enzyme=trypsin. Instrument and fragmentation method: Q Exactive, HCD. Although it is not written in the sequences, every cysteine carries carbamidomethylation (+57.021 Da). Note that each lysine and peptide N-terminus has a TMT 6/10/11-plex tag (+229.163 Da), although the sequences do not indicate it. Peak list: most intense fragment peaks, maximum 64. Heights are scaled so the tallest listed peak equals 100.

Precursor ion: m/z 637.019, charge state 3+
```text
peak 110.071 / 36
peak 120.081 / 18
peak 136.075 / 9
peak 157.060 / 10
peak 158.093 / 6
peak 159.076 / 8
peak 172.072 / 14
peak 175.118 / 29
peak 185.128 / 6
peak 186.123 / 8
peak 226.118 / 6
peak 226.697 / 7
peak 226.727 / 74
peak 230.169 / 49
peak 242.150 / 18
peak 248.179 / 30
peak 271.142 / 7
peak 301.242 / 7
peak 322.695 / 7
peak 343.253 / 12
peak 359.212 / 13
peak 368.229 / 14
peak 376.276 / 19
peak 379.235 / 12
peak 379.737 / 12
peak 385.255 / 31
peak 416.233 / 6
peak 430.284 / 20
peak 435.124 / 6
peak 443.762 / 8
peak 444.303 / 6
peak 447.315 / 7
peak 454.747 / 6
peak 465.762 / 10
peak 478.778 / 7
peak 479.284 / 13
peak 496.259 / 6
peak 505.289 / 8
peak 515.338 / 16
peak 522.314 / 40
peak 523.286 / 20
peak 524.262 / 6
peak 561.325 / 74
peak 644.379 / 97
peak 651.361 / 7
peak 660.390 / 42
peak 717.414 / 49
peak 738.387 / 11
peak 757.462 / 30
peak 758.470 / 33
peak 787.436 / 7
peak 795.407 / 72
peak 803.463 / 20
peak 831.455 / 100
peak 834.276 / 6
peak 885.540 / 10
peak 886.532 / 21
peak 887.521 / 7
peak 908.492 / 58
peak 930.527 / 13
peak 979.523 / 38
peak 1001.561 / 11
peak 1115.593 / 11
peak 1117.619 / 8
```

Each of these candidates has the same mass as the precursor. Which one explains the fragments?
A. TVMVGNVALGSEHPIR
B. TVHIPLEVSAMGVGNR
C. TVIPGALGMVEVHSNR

(A)

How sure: firm, 99%
Peak assignments: {"175.12": "y1", "385.26": "y3", "522.31": "y4", "651.36": "y5", "738.39": "y6", "795.41": "y7", "908.49": "y8", "454.75": "y8^2+", "979.52": "y9", "430.28": "b2", "561.33": "b3", "660.39": "b4", "717.41": "b5", "831.46": "b6", "930.53": "b7", "1001.56": "b8", "158.09": "y1-NH3", "368.23": "y3-NH3", "505.29": "y4-NH3", "803.46": "a6", "172.07": "int GN", "185.13": "int AL", "242.15": "int ALG", "271.14": "int VGN", "110.07": "immonium H", "230.17": "tag ion"}